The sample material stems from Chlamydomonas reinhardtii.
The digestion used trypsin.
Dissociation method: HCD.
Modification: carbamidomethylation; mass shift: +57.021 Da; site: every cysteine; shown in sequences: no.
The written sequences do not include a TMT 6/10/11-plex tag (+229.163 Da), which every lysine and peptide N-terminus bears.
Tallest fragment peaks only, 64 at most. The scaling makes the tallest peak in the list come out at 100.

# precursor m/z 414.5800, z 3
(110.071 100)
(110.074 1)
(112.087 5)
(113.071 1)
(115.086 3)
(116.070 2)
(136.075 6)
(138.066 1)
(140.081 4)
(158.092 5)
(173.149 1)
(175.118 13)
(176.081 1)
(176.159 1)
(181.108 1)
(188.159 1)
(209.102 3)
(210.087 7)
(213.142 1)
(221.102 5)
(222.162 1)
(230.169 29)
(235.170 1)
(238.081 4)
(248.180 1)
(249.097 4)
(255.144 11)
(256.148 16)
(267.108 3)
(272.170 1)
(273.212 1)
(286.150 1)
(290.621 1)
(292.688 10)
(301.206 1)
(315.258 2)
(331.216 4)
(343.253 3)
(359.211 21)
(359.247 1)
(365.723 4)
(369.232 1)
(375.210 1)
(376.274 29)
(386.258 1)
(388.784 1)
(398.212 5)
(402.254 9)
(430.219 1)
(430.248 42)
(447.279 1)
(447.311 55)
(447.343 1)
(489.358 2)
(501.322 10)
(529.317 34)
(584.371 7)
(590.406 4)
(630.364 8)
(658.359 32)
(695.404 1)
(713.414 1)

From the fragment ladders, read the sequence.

For precursor m/z 414.5800 and charge 3+: neutral mass 1240.718 Da.

y ions read from the C-terminal end; the starting point is water plus a proton (19.018):
y1 376.274: +357.256 = K(+229.16)
y2 447.311: +71.037 = A
y3 584.371: +137.060 = H
y4 713.414: +129.043 = E
Whole peptide (MH+) minus the last y ion: 528.31 = perhaps L/I + W, after taking off the terminal +229.16 (order unknown)

Starting from a proton (1.007), the b series reads from the N-terminus:
b1 359.211: +358.204 = E with the terminal +229.16
b2 430.248: +71.037 = A
b3 529.317: +99.069 = V
b4 658.359: +129.042 = E
Beyond the last b ion, up to the whole peptide (MH+, less water): 565.36 = residues left unassigned

matched_peptide = EAVEHAK; calculated_mass = 1240.718 Da.

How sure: confident
Fragment annotation: 110.071: immonium H; 181.108: internal-HA-28; 209.102: internal-HA; 230.169: intact tag; 249.097: internal-EH-18; 267.108: internal-EH; 292.688: y3(2+); 331.216: a1; 359.211: b1; 359.247: y1-17; 376.274: y1; 398.212: b5(2+); 402.254: a2; 430.248: b2; 447.311: y2; 501.322: a3; 529.317: b3; 584.371: y3; 630.364: a4; 658.359: b4; 695.404: y4-18; 713.414: y4